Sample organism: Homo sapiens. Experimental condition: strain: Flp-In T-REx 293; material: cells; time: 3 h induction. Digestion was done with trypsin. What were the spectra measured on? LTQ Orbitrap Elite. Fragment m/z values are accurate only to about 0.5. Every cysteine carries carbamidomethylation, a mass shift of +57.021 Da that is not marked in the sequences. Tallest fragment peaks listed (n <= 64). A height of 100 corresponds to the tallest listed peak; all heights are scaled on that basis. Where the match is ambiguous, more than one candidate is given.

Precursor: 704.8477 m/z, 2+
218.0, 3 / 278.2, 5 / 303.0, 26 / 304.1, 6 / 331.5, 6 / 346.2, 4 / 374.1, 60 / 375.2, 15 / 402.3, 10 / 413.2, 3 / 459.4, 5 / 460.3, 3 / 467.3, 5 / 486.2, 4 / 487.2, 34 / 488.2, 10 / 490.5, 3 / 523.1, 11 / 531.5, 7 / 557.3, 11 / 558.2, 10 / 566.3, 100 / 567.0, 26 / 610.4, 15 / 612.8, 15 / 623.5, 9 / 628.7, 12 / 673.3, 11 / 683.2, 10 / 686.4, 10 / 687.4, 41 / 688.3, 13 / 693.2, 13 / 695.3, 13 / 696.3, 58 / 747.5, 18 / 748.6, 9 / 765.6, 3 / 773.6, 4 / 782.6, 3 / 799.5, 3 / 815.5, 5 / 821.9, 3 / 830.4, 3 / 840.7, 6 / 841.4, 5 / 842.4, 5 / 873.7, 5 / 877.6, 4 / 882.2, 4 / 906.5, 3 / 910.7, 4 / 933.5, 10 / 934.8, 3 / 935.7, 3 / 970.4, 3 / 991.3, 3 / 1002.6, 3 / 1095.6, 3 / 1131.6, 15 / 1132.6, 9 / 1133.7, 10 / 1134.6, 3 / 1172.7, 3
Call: YNPTWHCIVGR(+6)
Match probability: 99%
Alternative assignments: none in contention
PTMs: a heavy SILAC label on R11
Calculated mass: 1407.6813 Da
Precursor mass error: -0.3 ppm
Share of listed intensity explained: 46%
Backbone bonds with an ion: 6 of 10
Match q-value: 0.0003
Observed mass: 1407.681 Da
Explained peaks:
- y5, 610.4
- y6, 747.5
- y6^2, 374.1
- y7, 933.5
- y7^2, 467.3
- y9, 1131.6
- y9^2, 566.3
- y10^2, 623.5
- b2, 278.2
- b3, 375.2
- b6, 799.5
- y9-18^2, 557.3
- precursor-18^2, 696.3
- y6+i, 748.6
- y9+i, 1132.6